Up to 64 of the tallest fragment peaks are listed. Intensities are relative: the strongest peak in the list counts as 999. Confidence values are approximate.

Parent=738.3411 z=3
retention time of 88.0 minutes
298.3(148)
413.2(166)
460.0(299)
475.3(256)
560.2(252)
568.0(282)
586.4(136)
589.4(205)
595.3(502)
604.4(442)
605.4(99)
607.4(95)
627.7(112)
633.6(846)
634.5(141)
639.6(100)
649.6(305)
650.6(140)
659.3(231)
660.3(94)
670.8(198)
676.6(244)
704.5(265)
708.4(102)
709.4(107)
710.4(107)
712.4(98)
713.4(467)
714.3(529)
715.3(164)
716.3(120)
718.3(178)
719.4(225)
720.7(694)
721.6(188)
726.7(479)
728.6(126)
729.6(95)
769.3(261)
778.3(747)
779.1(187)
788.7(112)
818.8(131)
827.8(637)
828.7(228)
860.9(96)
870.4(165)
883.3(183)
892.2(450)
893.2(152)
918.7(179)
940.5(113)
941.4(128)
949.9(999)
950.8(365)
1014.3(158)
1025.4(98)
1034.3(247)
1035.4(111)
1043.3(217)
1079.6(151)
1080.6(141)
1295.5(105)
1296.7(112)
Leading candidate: [Formyl]-GTEDEVEKYSESVKEAQEK, 60%; or GT[Formyl]EDEVEKYSESVKEAQEK, 20%
Neutral mass: 2212.001 Da
Fragment ions (top candidate):
298.3(148) "n/a"
413.2(166) "b4-H2O"
460.0(299) "y8^2"
475.3(256) "y4"
560.2(252) "b5"
568.0(282) "y10^2"
586.4(136) "y5-H2O"
589.4(205) "n/a"
595.3(502) "y15^3"
604.4(442) "y5"
605.4(99) "y5 isotope"
607.4(95) "n/a"
627.7(112) "n/a"
633.6(846) "y16^3"
634.5(141) "n/a"
639.6(100) "b11-H2O^2"
649.6(305) "y11^2"
650.6(140) "n/a"
659.3(231) "b6"
660.3(94) "b6 isotope"
670.8(198) "n/a"
676.6(244) "y17^3"
704.5(265) "n/a"
708.4(102) "n/a"
709.4(107) "n/a"
710.4(107) "n/a"
712.4(98) "n/a"
713.4(467) "y12^2"
714.3(529) "n/a"
715.3(164) "n/a"
716.3(120) "n/a"
718.3(178) "n/a"
719.4(225) "n/a"
720.7(694) "n/a"
721.6(188) "n/a"
726.7(479) "n/a"
728.6(126) "n/a"
729.6(95) "n/a"
769.3(261) "n/a"
778.3(747) "y13^2"
779.1(187) "n/a"
788.7(112) "n/a"
818.8(131) "n/a"
827.8(637) "y14^2"
828.7(228) "n/a"
860.9(96) "b15-H2O^2"
870.4(165) "b15^2"
883.3(183) "n/a"
892.2(450) "y15^2"
893.2(152) "n/a"
918.7(179) "y8"
940.5(113) "n/a"
941.4(128) "n/a"
949.9(999) "y16^2"
950.8(365) "n/a"
1014.3(158) "y17^2"
1025.4(98) "n/a"
1034.3(247) "b18^2"
1035.4(111) "n/a"
1043.3(217) "n/a"
1079.6(151) "b9"
1080.6(141) "n/a"
1295.5(105) "b11"
1296.7(112) "n/a"

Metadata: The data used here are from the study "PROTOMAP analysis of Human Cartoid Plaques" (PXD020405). Sample: Homo sapiens. Experimental condition: material: carotid atherosclerotic plaque tissue; clinical group: carotid atherosclerosis; method: SDS-PAGE in-gel tryptic digest, label-free LC-MS/MS; fraction: gel band 14. enzyme=trypsin. Fragmentation was done with CID. The fragment scans are low resolution (about ±0.5 m/z).